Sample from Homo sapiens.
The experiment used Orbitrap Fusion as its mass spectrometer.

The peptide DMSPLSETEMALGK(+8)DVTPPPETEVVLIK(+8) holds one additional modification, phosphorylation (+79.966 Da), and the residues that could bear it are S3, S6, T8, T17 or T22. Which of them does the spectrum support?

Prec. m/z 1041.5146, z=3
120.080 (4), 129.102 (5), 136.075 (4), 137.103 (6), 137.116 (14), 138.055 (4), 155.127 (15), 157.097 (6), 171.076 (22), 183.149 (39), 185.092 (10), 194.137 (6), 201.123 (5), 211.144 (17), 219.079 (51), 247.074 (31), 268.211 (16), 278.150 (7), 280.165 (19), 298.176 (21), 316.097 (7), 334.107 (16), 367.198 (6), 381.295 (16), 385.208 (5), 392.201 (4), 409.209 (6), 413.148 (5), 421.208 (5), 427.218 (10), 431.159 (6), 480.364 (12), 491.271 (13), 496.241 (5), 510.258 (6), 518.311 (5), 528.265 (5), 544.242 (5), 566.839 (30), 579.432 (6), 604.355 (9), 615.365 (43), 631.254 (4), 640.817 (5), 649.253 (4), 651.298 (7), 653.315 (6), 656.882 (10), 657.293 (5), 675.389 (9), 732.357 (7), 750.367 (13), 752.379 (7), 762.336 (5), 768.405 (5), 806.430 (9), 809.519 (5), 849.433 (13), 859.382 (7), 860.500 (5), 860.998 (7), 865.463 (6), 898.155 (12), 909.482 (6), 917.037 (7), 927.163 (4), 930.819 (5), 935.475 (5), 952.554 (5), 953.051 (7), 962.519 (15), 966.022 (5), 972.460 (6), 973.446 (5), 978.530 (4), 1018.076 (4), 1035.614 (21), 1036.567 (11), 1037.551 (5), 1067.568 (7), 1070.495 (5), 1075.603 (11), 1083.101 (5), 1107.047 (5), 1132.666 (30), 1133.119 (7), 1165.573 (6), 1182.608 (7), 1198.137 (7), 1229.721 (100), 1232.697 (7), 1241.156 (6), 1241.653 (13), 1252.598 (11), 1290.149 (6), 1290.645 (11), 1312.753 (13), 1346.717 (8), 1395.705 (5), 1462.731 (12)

The ions y11++ at 615.365, y10 at 1132.666 and y11 at 1229.721 fit T17 and not T22. The ion evidence from y16++ at 909.482 and y17++ at 966.022 matches a modified T17 and not a modification on T8. Judged by y16++ at 909.482 and y17++ at 966.022, the fit is to T17 and not to S6. Assigned site T17: DMSPLSETEMALGK(+8)DVT(ph)PPPETEVVLIK(+8).

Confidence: 99%
Assigned peaks:
| m/z | ion |
|---|---|
| 137.116 | y1-H2O |
| 155.127 | y1 |
| 157.097 | int SP-CO |
| 183.149 | int PL-CO |
| 185.092 | int SP |
| 194.137 | int GK(+8) |
| 201.123 | int LS |
| 211.144 | int PL |
| 219.079 | a2 |
| 247.074 | b2 |
| 268.211 | y2 |
| 280.165 | int SPL-H2O |
| 298.176 | int SPL |
| 316.097 | b3-H2O |
| 334.107 | b3 |
| 381.295 | y3 |
| 385.208 | int SPLS |
| 413.148 | b4-H2O |
| 421.208 | int PPPE |
| 427.218 | int PLSE |
| 431.159 | b4 |
| 480.364 | y4 |
| 518.311 | y9++ |
| 528.265 | int PLSET |
| 544.242 | b5 |
| 566.839 | y10++ |
| 579.432 | y5 |
| 615.365 | y11++ |
| 651.298 | int PPPETE |
| 653.315 | int PPETEV |
| 656.882 | y12-H3PO4++ |
| 809.519 | y7 |
| 860.500 | y16-H3PO4++ |
| 860.998 | y16-H3PO4++ 13C |
| 909.482 | y16++ |
| 917.037 | y17-H3PO4++ |
| 952.554 | y18-H3PO4++ |
| 953.051 | y18-H3PO4++ 13C |
| 966.022 | y17++ |
| 1018.076 | y19-H3PO4++ |
| 1035.614 | y9 |
| 1132.666 | y10 |
| 1133.119 | y21-H3PO4++ |
| 1229.721 | y11 |
| 1241.156 | y23-H3PO4++ |
| 1241.653 | y23-H3PO4++ 13C |
| 1290.149 | y23++ |
| 1290.645 | y23++ 13C |
| 1312.753 | y12-H3PO4 |